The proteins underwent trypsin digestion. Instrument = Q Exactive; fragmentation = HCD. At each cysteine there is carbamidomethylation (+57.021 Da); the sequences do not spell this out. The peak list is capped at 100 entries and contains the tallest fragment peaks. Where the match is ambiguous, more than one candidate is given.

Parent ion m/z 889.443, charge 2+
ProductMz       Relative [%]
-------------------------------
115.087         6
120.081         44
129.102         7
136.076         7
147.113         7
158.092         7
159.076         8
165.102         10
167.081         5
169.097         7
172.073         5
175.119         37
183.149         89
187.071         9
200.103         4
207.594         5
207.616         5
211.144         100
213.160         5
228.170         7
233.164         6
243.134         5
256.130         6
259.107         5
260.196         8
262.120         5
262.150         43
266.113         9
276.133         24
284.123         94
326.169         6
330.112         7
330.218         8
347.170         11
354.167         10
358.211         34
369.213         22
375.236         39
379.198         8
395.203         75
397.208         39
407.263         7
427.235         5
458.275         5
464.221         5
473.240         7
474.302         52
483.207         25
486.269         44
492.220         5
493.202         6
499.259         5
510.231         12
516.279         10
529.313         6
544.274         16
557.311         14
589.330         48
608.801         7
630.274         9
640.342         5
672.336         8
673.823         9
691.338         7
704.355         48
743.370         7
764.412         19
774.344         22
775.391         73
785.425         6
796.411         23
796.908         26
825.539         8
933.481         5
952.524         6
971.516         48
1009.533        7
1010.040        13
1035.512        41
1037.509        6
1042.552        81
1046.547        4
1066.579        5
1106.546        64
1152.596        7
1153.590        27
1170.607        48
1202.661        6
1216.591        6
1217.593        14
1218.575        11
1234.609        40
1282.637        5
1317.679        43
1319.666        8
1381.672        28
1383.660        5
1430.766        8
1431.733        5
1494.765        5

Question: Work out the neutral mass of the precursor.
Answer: 1776.871 Da, from (m/z − 1.00728) × 2.

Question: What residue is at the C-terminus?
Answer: Arginine, written R.

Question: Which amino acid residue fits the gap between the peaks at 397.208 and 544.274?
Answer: gap=147.066; residue=phenylalanine (F); residue mass=147.068

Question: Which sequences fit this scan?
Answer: {"DAPLFQAM[+15.9949]LADDVLSR": 0.99}

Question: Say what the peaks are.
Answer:
120.081 → immonium F
158.092 → y1-NH3
159.076 → a2
169.097 → internal AP
175.119 → y1
183.149 → internal PL-CO
187.071 → b2
200.103 → internal QA
211.144 → internal PL
213.160 → internal VL
256.130 → a3
262.150 → y2
266.113 → b3-H2O
276.133 → internal FQ
284.123 → b3
347.170 → internal FQA
358.211 → y3-NH3
369.213 → a4
375.236 → y3
379.198 → b4-H2O
397.208 → b4
474.302 → y4
486.269 → internal PLFQ
516.279 → a5
544.274 → b5
589.330 → y5
608.801 → y11-H2O^2
672.336 → b6
691.338 → y12^2
704.355 → y6
743.370 → b7
764.412 → y14-CH4SO^2
775.391 → y7
796.411 → y14^2
796.908 → y14^2 13C
971.516 → y9-CH4SO
1035.512 → y9
1042.552 → y10-CH4SO
1106.546 → y10
1170.607 → y11-CH4SO
1216.591 → y11-H2O
1217.593 → y11-NH3
1234.609 → y11
1317.679 → y12-CH4SO
1381.672 → y12
1430.766 → y13-CH4SO
1494.765 → y13

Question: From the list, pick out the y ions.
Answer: y1, y2, y3, y4, y5, y6, y7, y9, y10, y11, y12, y13 and y14.

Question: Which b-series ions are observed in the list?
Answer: b2, b3, b4, b5, b6 and b7.

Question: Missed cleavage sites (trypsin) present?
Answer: No missed cleavages.